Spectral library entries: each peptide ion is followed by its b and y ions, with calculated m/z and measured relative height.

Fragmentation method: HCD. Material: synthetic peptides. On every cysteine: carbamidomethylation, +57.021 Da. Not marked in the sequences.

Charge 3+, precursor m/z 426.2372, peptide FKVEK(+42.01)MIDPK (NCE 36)
147.113 23 y1
244.166 100 y2
276.171 11 b2
337.697 6 b5^2
359.193 2 y3
375.239 7 b3
472.277 3 y4
504.282 3 b4
603.317 3 y5
674.387 9 b5
805.428 4 b6

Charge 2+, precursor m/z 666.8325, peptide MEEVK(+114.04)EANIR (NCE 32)
175.119 20 y1
261.090 57 b2
288.203 7 y2
390.133 48 b3
402.246 17 y3
422.735 14 y6^2
472.270 18 y7^2
473.283 40 y4
489.201 6 b4
602.326 76 y5
844.464 100 y6
943.532 58 y7
1072.575 61 y8
1201.617 15 y9

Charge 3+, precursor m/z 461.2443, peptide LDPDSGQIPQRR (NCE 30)
175.119 5 y1
229.118 11 b2
278.669 2 y4^2
427.751 5 y7^2
471.267 71 y8^2
528.781 56 y9^2
556.331 2 y4
577.307 100 y10^2
634.821 7 y11^2